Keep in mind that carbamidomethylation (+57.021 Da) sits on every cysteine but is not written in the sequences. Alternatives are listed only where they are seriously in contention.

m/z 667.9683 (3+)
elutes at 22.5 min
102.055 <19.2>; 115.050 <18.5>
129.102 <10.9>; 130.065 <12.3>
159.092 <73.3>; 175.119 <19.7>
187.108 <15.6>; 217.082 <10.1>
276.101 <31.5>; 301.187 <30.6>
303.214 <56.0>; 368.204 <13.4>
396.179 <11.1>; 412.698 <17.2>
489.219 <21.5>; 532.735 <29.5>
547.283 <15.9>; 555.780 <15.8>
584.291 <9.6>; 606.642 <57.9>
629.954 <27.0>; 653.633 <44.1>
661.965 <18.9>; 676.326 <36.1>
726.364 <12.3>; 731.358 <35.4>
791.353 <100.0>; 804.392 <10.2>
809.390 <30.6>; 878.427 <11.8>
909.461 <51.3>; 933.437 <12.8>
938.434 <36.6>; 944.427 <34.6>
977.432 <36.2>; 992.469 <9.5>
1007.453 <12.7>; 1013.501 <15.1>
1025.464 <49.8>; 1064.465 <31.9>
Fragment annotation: 102.055 is immonium E; 115.050 is b1; 159.092 is immonium W; 175.119 is y1; 217.082 is internal-SE; 303.214 is y2; 368.204 is b3; 396.179 is y6^2+; 489.219 is y7^2+; 532.735 is y8^2+; 547.283 is y4; 629.954 is y15^3+; 661.965 is p-18^3+; 676.326 is y5; 791.353 is y6; 809.390 is b7; 938.434 is b8; 944.427 is y15^2+; 977.432 is y7; 1007.453 is b9-18; 1025.464 is b9; 1064.465 is y8
First choice: (carb)-APRPQSEESWDEEDKR
Confidence: very high, 99%
Modified residues: carbamylation on the N-terminus
Bond coverage: 10 of 15
Protein match: Secretogranin-1 (CHGB, P05060)
Position in protein: 372-387
Organism: Homo sapiens
Neutral mass: 2000.883 Da
Order not fixed by the main ion series: P2-R3, P4-E7, E13-D14

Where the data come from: Organism(s): Homo sapiens. Digestion: trypsin. Fragmentation was done with HCD.